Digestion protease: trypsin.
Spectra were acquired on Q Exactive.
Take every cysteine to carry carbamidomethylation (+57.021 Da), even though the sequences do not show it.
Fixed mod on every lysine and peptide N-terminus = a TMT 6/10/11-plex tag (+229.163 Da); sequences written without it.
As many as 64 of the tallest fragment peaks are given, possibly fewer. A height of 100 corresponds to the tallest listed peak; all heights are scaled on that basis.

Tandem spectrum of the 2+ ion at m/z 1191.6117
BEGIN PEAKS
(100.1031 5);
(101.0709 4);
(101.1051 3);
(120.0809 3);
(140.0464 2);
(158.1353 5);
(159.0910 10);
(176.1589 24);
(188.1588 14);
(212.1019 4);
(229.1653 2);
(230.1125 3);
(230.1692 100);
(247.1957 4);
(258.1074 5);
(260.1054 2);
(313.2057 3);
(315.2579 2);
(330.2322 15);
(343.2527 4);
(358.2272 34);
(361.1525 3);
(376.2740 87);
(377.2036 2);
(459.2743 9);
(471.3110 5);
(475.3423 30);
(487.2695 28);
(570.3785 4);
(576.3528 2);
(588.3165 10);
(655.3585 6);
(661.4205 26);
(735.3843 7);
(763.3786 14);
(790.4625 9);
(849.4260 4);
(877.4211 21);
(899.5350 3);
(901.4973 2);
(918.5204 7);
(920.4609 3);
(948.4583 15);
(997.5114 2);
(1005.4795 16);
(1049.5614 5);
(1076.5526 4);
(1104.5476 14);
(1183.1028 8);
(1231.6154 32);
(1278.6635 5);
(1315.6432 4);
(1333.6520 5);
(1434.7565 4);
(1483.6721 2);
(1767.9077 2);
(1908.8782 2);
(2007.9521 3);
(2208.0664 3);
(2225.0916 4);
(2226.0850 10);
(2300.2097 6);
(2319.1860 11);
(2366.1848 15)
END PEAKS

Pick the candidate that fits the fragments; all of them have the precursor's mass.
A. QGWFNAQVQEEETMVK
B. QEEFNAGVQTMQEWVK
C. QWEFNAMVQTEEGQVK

B, peptide QEEFNAGVQTMQEWVK. Matched ions (b and y): 3 for A, 16 for B and 5 for C.

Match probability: 0.99
Peak annotations: 376.27 -> y1+; 475.34 -> y2+; 661.42 -> y3+; 790.46 -> y4+; 918.52 -> y5+; 1049.56 -> y6+; 1278.66 -> y8+; 1434.76 -> y10+; 358.23 -> b1+; 487.27 -> b2+; 763.38 -> b4+; 877.42 -> b5+; 948.46 -> b6+; 1005.48 -> b7+; 1104.55 -> b8+; 1333.65 -> b10+; 901.50 -> y5-NH3+; 2007.95 -> y15-NH3+; 1315.64 -> b10-H2O+; 330.23 -> a1+; 459.27 -> a2+; 588.32 -> a3+; 735.38 -> a4+; 849.43 -> a5+; 920.46 -> a6+; 1076.55 -> a8+; 1183.10 -> parent-NH3++; 212.10 -> QT-H2O internal; 230.11 -> QT internal; 258.11 -> QE internal; 260.11 -> MQ internal; 361.15 -> QTM internal; 101.07 -> Imm-Q; 120.08 -> Imm-F; 159.09 -> Imm-W; 230.17 -> whole tag